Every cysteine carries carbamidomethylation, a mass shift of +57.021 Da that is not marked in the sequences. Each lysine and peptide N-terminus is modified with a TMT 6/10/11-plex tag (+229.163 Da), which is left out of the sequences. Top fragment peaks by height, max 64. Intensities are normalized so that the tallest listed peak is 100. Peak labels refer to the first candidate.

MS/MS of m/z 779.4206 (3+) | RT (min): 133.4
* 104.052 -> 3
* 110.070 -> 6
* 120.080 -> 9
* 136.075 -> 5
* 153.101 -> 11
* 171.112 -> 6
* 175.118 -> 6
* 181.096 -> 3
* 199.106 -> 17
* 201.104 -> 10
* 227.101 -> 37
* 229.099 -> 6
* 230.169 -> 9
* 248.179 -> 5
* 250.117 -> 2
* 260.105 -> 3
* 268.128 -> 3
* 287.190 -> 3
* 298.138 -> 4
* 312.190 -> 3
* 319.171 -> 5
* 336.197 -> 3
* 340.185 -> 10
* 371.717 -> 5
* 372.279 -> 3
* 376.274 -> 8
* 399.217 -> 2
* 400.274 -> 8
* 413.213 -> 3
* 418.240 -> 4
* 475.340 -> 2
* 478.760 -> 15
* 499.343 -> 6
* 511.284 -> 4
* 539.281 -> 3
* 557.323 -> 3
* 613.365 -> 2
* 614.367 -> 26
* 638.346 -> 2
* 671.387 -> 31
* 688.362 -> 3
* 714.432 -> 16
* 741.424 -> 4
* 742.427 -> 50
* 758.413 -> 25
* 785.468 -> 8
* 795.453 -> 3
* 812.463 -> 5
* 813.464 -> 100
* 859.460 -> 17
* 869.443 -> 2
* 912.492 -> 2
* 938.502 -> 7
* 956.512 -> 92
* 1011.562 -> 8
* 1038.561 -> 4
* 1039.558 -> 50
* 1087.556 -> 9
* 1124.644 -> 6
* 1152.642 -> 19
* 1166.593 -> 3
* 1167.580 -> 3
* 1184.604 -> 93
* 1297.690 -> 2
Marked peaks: 175.12 = y1+ +R; 319.17 = y3+ +GS; 418.24 = y4+ +V; 336.20 = y7++ +GPV; 758.41 = y8+ +S; 859.46 = y9+ +T; 956.51 = y10+ +P; 478.76 = y10++; 1087.56 = y11+ +M; 1184.60 = y12+ +P; 1297.69 = y13+ +L; 287.19 = b1+ +G; 400.27 = b2+ +I; 499.34 = b3+ +V; 614.37 = b4+ +N(+0.98); 671.39 = b5+ +G; 742.43 = b6+ +A; 813.46 = b7+ +A; 1039.56 = b9+ +PE; 1152.64 = b10+ +L; 938.50 = y10-H2O+; 1166.59 = y12-H2O+; 1167.58 = y12-NH3+; 795.45 = b7-H2O+; 372.28 = a2+; 714.43 = a6+; 785.47 = a7+; 1011.56 = a9+; 1124.64 = a10+; 171.11 = internal PT-CO; 181.10 = internal PT-H2O; 199.11 = internal PT; 201.10 = internal PM-CO; 227.10 = internal PE; 229.10 = internal PM; 298.14 = internal APE; 340.19 = internal PEL; 539.28 = internal PTSGPV; 104.05 = immonium M; 230.17 = tag ion
Candidate: GIVN(+0.98)GAAPELPMPTSGPVVGSR, very likely, 95%
Molecular formula: C99[13C]4H171N26[15N]O32S; Error: -0.4 ppm; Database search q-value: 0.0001; Source protein: V-type proton ATPase subunit B, brain isoform (PGM1, A0ABI7ZMF7); Precursor neutral mass: 2335.240 Da

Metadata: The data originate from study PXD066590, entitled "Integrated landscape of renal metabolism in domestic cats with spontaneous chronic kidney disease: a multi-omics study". In terms of species, the sample is from Felis catus. Sample conditions: material: kidney cortex. Digestion of the proteins employed trypsin. Recorded on Orbitrap Fusion Lumos.